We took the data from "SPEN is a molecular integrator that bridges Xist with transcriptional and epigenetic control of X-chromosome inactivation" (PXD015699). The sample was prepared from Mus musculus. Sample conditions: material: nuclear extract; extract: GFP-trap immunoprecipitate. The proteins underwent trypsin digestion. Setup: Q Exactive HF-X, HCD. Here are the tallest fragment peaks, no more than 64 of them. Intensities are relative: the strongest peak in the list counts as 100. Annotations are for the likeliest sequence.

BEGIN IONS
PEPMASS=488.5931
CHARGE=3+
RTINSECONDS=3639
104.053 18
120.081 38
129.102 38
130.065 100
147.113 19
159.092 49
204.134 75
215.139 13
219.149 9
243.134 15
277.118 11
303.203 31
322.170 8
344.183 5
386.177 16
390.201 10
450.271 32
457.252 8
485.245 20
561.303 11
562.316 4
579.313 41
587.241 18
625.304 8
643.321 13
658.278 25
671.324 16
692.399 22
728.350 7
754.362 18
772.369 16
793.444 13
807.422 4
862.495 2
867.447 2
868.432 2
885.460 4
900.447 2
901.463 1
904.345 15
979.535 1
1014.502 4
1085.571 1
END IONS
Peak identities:
120.08 Imm-F
129.10 y1-H2O
147.11 y1
159.09 Imm-W
204.13 y2
215.14 TL internal
243.13 LE internal
277.12 EF internal
303.20 y3
344.18 TLE internal
386.18 b3
390.20 LEF internal
450.27 y4
457.25 a4
485.25 b4
561.30 y5-H2O
579.31 y5
671.32 b5
692.40 y6
754.36 b6-H2O
772.37 b6
793.44 y7
867.45 b7-H2O
868.43 b7-NH3
885.46 b7
979.54 y8
1014.50 b8
Peptide matches:
#1 NDRVWTLEFVGK, 99%
Formula: C67H102N18O19; Monoisotopic mass: 1462.7569 Da; Bond coverage: 9 of 11; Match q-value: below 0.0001; From protein: BEN domain-containing protein 3 (Bend3, Q6PAL0); Position in protein: 624-635; Organism: Mus musculus; Neutral mass: 1462.757 Da